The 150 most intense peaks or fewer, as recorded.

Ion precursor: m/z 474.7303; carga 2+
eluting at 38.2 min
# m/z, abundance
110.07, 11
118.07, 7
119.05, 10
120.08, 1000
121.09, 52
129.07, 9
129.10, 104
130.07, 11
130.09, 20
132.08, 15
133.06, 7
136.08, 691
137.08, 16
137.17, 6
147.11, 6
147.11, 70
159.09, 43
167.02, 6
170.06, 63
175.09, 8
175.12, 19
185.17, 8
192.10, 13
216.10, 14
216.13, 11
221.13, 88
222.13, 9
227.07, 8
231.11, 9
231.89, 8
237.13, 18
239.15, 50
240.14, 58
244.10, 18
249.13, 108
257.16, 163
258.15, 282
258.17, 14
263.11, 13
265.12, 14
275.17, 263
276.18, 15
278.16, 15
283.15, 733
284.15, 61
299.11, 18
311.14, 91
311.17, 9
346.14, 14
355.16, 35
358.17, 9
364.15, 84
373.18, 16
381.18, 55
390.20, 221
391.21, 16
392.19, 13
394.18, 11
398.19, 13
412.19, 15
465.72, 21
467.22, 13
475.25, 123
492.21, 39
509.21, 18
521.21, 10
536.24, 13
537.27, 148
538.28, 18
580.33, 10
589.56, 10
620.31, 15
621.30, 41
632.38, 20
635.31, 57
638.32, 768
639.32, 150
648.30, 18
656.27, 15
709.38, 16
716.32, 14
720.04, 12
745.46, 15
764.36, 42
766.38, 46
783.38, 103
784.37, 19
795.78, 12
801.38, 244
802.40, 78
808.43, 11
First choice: FYTFDQK 0.99
Explained intensity: 84%
Assignments: 120.08 (imm(F)), 638.32 (y(5)), 283.15 (a(2)), 136.08 (imm(Y)), 258.15 (y(2)-NH3), 275.17 (y(2)), 801.38 (y(6)), 390.20 (y(3)), 257.16 (y(2)-H2O), 639.32 (y(5) 13C), 537.27 (y(4)), 249.13 (internal TF), 129.10 (y(1)-H2O), 783.38 (y(6)-H2O), 311.14 (b(2)), 221.13 (internal TF-CO), 364.15 (internal TFD), 147.11 (y(1)), 284.15 (a(2) 13C), 121.09 (imm(F) 13C), 621.30 (y(5)-NH3), 492.21 (internal TFDQ), 465.72 (prec-H2O(2+)), 130.09 (y(1)-NH3), 784.37 (y(6)-H2O 13C), 244.10 (internal DQ), 237.13 (internal YT-CO), 538.28 (y(4) 13C), 137.08 (imm(Y) 13C), 373.18 (y(3)-NH3), 391.21 (y(3) 13C), 276.18 (y(2) 13C), 412.19 (b(3)), 620.31 (y(5)-H2O), 656.27 (b(5)-H2O), 265.12 (internal YT), 346.14 (internal TFD-H2O), 263.11 (internal FD), 392.19 (y(6)-H2O(2+)), 394.18 (b(3)-H2O), 231.11 (internal TF-H2O)

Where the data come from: In terms of species, the sample is from Homo sapiens. MS2 fragmentation method: HCD.